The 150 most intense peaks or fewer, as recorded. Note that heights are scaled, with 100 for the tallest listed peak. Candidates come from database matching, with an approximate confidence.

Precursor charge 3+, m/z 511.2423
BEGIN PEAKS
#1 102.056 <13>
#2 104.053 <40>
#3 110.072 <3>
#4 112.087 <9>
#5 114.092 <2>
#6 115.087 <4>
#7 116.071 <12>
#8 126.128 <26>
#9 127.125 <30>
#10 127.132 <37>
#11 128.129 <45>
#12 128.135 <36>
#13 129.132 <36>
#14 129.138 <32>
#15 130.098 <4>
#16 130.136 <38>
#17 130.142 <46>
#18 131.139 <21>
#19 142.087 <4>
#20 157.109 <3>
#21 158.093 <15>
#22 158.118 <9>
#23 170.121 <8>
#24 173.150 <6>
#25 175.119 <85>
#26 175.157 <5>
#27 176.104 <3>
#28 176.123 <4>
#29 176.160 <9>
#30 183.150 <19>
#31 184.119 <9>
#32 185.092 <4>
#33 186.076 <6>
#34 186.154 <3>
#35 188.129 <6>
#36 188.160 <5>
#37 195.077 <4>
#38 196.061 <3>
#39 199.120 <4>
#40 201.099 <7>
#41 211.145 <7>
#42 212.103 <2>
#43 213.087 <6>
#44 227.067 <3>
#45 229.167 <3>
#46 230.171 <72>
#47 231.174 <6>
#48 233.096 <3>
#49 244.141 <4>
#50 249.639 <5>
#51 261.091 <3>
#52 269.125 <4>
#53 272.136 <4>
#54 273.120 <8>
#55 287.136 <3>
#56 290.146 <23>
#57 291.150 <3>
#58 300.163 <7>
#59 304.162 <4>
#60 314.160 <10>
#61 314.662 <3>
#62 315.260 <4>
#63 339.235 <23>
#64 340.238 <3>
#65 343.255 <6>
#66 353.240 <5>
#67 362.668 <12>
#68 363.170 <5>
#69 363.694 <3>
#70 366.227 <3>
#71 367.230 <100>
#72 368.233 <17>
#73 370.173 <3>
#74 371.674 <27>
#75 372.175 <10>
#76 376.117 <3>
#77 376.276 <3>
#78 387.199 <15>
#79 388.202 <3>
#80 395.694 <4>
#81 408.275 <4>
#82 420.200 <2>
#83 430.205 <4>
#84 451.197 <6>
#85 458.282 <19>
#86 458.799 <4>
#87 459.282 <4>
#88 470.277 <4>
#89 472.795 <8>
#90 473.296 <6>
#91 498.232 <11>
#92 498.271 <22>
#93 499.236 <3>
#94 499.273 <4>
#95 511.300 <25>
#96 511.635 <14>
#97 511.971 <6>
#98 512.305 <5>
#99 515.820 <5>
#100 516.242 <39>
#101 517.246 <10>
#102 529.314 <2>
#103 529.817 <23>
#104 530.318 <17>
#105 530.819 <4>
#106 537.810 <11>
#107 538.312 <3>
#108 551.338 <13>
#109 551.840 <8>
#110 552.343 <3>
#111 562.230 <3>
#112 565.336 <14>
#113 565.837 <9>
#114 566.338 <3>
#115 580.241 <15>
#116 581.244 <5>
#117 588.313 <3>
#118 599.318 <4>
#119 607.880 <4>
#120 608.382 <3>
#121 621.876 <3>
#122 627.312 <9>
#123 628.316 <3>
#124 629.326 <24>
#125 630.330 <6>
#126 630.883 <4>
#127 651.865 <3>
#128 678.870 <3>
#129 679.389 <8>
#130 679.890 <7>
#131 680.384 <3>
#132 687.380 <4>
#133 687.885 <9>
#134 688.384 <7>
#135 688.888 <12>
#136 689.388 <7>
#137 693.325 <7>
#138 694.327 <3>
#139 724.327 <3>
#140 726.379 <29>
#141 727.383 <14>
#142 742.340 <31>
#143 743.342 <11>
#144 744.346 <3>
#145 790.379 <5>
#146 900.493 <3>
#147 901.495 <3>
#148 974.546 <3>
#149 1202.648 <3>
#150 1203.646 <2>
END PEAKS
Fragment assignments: Imm-E 102.056, Imm-M 104.053, Imm-H 110.072, Imm-R-NH3 112.087, reporter ion 126.128, reporter ion 127.125, reporter ion 127.132, reporter ion 128.129, reporter ion 128.135, reporter ion 129.132, reporter ion 129.138, reporter ion 130.136, reporter ion 130.142, reporter ion 131.139, y1-H2O 157.109, y1-NH3 158.093, y1 175.119, y1 iso1 176.123, int. PL-CO 183.150, b1 2+ 184.119, int. DP-CO 185.092, int. PL 211.145, int. DP 213.087, intact tag 230.171, intact tag iso1 231.174, int. ME-CO 233.096, b2 2+ 249.639, int. ME 261.091, y2-NH3 287.136, y2 304.162, b3 2+ 314.160, b3 2+ iso1 314.662, a1 339.235, a1 iso1 340.238, b4-H2O 2+ 362.668, b4-H2O 2+ iso1 363.170, y6-CH4SO 2+ 363.694, b1 367.230, b1 iso1 368.233, b4 2+ 371.674, b4 2+ iso1 372.175, int. MED 376.117, y3-CH4SO 387.199, y3-CH4SO iso1 388.202, y6 2+ 395.694, b5 2+ 420.200, y3 451.197, a2 470.277, b2 498.271, b2 iso1 499.273, y4-CH4SO 516.242, y4-CH4SO iso1 517.246, y4-H2O 562.230, y4 580.241, y4 iso1 581.244, a3 599.318, b3 627.312, b3 iso1 628.316, y5-CH4SO 629.326, y5-CH4SO iso1 630.330, y5 693.325, y5 iso1 694.327, b4-H2O 724.327, y6-CH4SO 726.379, y6-CH4SO iso1 727.383, b4 742.340, b4 iso1 743.342, b4 iso2 744.346, y6 790.379
Candidate sequences: {"[TMT6plex]-HMEDPLEM[Oxidation]ER": 0.99}
Modifications: a TMT 6/10/11-plex tag on the N-terminus and oxidation on M8; Calculated monoisotopic mass: 1530.7010 Da; Mass error: +2.7 ppm; Intensity explained: 70%; Bond coverage: 9 of 9; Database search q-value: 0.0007

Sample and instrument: The analysed material came from Mus musculus. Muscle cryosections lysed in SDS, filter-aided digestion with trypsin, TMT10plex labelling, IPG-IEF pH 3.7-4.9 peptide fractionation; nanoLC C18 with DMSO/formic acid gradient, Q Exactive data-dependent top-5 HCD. Experimental condition: strain: C57BL/6 background; material: tibialis anterior muscle; health: mixed: healthy and Duchenne muscular dystrophy models; time: 16 weeks of age; multiplexed genotypes: wild type, mdx, mdx52 (3 mice each); fraction: IEF fraction 41. Protease: trypsin. Spectra from Q Exactive, fragmentation method HCD.